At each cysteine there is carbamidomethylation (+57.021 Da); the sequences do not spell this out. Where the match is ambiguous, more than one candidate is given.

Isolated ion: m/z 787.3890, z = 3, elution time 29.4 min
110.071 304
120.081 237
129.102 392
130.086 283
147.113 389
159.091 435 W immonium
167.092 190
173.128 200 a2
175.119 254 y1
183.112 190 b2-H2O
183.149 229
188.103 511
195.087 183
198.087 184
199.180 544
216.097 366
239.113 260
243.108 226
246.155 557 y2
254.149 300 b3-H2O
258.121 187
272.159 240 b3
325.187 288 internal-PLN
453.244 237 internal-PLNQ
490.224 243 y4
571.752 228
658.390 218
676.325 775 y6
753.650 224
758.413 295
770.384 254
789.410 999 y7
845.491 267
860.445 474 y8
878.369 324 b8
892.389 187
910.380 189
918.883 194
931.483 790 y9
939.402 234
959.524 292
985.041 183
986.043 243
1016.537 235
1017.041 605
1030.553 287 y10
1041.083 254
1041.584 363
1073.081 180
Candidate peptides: {"VTAWGSEM[+15.9949]PLNQVAAISVEDAR": "90%"}
PTMs: oxidation on M8 | Formula: C101H162N28O35S | Theoretical neutral mass: 2359.1478 Da | Precursor error: -1.1 ppm | Explained intensity: 42% | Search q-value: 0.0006 | Order taken from the database: V1-A3, W4-M8, P9-Q12, S17-V18, E19-D20

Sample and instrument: The sample: material: biological traces on historical clothing; extract: SDS-PAGE single band, trypsin digest. Cleaved with trypsin. The measurements were made on Orbitrap Astral.